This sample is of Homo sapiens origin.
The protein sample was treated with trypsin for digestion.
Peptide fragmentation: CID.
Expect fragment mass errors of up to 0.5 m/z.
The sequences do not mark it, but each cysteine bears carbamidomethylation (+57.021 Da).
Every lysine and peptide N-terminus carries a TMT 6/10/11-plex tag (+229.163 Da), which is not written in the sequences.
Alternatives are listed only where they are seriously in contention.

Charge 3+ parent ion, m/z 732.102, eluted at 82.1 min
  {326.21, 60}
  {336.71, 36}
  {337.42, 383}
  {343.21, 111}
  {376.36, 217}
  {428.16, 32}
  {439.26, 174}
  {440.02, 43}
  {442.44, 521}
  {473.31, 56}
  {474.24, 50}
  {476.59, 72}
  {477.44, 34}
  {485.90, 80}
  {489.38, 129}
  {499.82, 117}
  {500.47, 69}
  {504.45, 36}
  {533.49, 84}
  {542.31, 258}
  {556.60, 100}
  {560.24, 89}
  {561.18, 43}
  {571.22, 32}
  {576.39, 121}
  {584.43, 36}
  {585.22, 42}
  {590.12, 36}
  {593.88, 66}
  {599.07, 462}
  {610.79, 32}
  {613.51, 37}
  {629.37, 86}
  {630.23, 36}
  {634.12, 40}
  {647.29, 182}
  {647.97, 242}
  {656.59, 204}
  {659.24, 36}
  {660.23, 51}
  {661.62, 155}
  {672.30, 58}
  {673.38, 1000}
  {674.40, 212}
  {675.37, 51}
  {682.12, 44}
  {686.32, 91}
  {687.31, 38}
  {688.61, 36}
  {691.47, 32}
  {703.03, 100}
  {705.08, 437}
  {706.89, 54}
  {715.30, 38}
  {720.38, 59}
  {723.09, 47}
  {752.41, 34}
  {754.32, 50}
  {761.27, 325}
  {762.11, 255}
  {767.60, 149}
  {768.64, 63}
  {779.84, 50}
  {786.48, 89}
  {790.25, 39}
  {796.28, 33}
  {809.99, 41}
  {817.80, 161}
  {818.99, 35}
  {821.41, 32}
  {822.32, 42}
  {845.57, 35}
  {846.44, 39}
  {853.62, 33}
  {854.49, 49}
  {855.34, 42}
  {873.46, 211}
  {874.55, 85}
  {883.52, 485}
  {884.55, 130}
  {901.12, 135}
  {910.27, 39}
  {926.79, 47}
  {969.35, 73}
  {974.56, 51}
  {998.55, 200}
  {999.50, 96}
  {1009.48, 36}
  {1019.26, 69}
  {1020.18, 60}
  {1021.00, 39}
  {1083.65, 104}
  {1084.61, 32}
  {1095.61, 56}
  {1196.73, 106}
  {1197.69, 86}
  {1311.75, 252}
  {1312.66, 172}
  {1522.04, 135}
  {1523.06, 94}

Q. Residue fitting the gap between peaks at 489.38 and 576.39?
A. The separation is 87.01, consistent with serine (S) at residue mass 87.03.

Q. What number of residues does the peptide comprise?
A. A total of 16 residues.

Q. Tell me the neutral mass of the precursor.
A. A neutral mass of 2193.284 Da follows from (m/z − 1.00728) × 3.

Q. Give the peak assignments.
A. y_1 +K (376.36) | y_2 +L (489.38) | y_3 +S (576.39) | y_4 +P (673.38) | y_4^2 (337.42) | y_5 +L (786.48) | y_6 +P (883.52) | y_6^2 (442.44) | y_7 +D (998.55) | y_7^2 (499.82) | y_8^2 +L (556.60) | y_10^2 +PL (661.62) | b_1 +I (343.21) | b_4 +PMT (672.30) | b_6 +NS (873.46) | b_7^2 +P (485.90) | b_8 +L (1083.65) | b_8^2 (542.31) | b_9 +L (1196.73) | b_9^2 (599.07) | b_10 +D (1311.75) | b_10^2 (656.59) | b_12^2 +PL (761.27) | b_13^2 +P (809.99) | b_14^2 +S (853.62) | b_8-H2O^2 (533.49) | b_10-H2O^2 (647.29) | b_15-H2O^2 (901.12) | y_11^2 or b_11^2 (705.08) | y_4 iso1 (674.40) | b_6 iso1 (874.55) | y_6 iso1 (884.55) | y_7 iso1 (999.50) | b_8 iso1 (1084.61) | b_9 iso1 (1197.69) | b_10 iso1 (1312.66)

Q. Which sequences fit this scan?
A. IPMTNSPLLDPLPSLK
Confidence: 99%
Other contenders: none

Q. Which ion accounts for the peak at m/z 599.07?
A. Ion b_9^2 is the peak at m/z 599.07: the first 9 residues (IPMTNSPLL), charge 2+.

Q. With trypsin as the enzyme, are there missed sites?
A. None.

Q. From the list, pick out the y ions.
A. y1, y2, y3, y4, y5, y6, y7, y8 and y10.